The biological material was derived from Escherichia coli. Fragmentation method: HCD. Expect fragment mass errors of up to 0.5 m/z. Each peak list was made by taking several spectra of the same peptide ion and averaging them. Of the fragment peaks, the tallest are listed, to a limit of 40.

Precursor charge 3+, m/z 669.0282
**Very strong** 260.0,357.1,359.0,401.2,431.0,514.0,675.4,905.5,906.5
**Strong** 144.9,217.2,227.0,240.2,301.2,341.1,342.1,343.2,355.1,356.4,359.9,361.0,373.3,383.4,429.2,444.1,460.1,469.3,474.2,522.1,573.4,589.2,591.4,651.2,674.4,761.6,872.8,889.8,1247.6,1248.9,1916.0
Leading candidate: N[+0.9840]GLDLILSGDTGSSTISLLK
Confidence: good
Elemental formula: C86H149N21O33
Theoretical neutral mass: 2004.0627 Da
Explained intensity: 29%
Cleavages seen: 9 of 19
From protein: RNA polymerase-associated protein RapA (rapA, P60240)
Location: 786-805
Fragment matches: a_2+ 144.9; y_2+ 260.0; y_3+ 373.3; b_4+ 401.2; y_4+ 460.1; b_5+ 514.0; y_5+ 573.4; y_6+ 674.4; y_7+ 761.6; y_9+ 905.5